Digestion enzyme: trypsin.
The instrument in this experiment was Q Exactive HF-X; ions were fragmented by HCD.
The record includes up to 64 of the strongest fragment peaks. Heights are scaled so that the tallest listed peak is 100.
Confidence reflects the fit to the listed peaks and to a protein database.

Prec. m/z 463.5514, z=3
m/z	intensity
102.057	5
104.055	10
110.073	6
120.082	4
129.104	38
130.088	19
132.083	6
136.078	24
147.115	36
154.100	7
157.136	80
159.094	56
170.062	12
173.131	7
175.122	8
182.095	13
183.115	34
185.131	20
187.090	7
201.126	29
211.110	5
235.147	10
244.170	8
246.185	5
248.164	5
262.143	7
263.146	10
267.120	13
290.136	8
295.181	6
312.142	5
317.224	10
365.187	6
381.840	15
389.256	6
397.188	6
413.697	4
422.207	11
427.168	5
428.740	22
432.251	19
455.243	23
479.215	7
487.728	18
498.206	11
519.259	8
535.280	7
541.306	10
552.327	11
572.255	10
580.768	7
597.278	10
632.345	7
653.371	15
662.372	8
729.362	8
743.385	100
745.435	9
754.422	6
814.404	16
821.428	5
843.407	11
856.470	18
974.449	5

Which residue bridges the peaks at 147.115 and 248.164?
The spacing of 101.049 matches threonine (T), whose residue mass is 101.048.

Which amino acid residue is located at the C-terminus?
Lysine, symbol K.

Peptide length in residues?
A total of 12 residues.

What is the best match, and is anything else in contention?
1. EVWMNGHDATTK: 0.99

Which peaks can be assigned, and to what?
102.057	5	a1
104.055	10	M immonium
110.073	6	H immonium
120.082	4	?
129.104	38	y1-H2O
130.088	19	y1-NH3
132.083	6	?
136.078	24	?
147.115	36	y1
154.100	7	?
157.136	80	?
159.094	56	W immonium
170.062	12	?
173.131	7	?
175.122	8	?
182.095	13	?
183.115	34	?
185.131	20	?
187.090	7	?
201.126	29	a2
211.110	5	b2-H2O
235.147	10	?
244.170	8	?
246.185	5	?
248.164	5	y2
262.143	7	?
263.146	10	?
267.120	13	?
290.136	8	?
295.181	6	?
312.142	5	?
317.224	10	?
365.187	6	y7++
381.840	15	?
389.256	6	?
397.188	6	b3-H2O
413.697	4	y8-NH3++
422.207	11	y8++
427.168	5	?
428.740	22	?
432.251	19	?
455.243	23	?
479.215	7	y9-NH3++
487.728	18	y9++
498.206	11	?
519.259	8	?
535.280	7	y5
541.306	10	?
552.327	11	?
572.255	10	y10-NH3++
580.768	7	y10++
597.278	10	?
632.345	7	?
653.371	15	?
662.372	8	?
729.362	8	y7
743.385	100	?
745.435	9	?
754.422	6	?
814.404	16	?
821.428	5	?
843.407	11	y8
856.470	18	?
974.449	5	y9

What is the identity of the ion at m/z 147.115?
m/z 147.115 represents y1, namely the last residue (K), charge 1+.

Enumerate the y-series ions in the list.
y1, y2, y5, y7, y8, y9 and y10.

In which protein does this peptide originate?
MBL fold metallo-hydrolase (MX635_13610, A0AAW8RCD9, Carnobacterium divergens), residues 164 to 175; it is shared, with other genes numbering 1.

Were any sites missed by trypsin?
None present.